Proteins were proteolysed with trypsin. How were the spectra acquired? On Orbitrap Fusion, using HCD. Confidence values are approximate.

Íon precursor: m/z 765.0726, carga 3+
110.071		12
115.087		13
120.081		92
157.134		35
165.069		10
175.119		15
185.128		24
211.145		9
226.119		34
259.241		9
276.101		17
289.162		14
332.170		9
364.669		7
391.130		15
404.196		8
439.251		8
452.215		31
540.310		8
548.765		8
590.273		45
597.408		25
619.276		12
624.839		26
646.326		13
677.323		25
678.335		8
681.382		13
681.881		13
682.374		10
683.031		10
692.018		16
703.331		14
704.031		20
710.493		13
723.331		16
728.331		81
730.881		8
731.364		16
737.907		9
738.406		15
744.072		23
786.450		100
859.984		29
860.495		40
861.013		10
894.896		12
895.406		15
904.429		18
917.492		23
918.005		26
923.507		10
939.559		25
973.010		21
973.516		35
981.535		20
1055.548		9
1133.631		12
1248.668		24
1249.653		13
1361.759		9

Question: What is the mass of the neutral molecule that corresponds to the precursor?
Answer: 2292.196 Da = 3 × (m/z − 1.00728).

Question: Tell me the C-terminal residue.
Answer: That is arginine (R).

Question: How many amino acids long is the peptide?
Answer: 20 residues long.

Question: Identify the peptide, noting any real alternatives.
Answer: ALM(ox)QDFPLIDGHNDLPLVLR [99%]

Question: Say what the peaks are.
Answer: 110.071 immonium H | 120.081 immonium F | 157.134 a2 | 175.119 y1 | 185.128 b2 | 211.145 int PL | 276.101 int M(ox)Q | 391.130 int M(ox)QD | 597.408 y5 | 624.839 y11++ | 681.382 y12++ | 681.881 y12++ M+1 | 710.493 y6 | 786.450 y14++ | 859.984 y15++ | 917.492 y16++ | 939.559 y8 | 973.010 y17-NH3++ | 973.516 y17-NH3++ M+1 | 981.535 y17++ | 1133.631 y10 | 1248.668 y11 | 1361.759 y12

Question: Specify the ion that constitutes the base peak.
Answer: m/z 786.450 = y14++; the last 14 residues (PLIDGHNDLPLVLR), charge 2+.

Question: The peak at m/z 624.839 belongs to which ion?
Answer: The peak at m/z 624.839 is the ion y11++, which here means the last 11 residues (DGHNDLPLVLR), charge 2+.